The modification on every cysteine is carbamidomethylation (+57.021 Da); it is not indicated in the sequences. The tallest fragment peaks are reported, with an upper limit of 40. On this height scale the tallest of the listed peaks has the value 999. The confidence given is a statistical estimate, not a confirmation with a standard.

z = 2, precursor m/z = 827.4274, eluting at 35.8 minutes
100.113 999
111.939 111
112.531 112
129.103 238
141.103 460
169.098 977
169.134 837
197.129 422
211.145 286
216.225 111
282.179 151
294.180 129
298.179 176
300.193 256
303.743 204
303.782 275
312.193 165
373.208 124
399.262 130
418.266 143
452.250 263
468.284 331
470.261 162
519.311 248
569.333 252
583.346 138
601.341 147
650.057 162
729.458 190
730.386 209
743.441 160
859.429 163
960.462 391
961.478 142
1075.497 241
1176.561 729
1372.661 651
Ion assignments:
mz,ion
601.34,y(5)
730.39,y(6)
859.43,y(7)
960.46,y(8)
1075.50,y(9)
1176.56,y(10)
1372.66,y(12)
169.10,b(2)
282.18,b(3)
141.10,a(2)
Best candidate: APLPVTDTEEVQQAR (confidence 99%)
Precursor error: +2.0 ppm
Explained intensity: 38%
Cleavages seen: 8 of 14
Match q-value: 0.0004
Source protein: Cuticular protein 72Ec (Cpr72Ec, Q9VV46)
Neutral mass: 1652.840 Da

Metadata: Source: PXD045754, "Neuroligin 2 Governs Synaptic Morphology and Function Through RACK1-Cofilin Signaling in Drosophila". The sample comes from Drosophila melanogaster. The study asks how Drosophila Neuroligin 2 (DNlg2) controls F-actin assembly at the neuromuscular junction. Mass spectrometry was used to find DNlg2-interacting proteins. One experiment used GFP-Trap pull-down of EGFP-tagged DNlg2 against a GFP-only control. The other used GST pull-downs of the extracellular and intracellular DNlg2 fragments incubated with adult fly head lysate. Recorded for this sample: extract: affinity pull-down. The peptides result from digestion with trypsin. Fragment spectra were generated by HCD and measured on Q Exactive.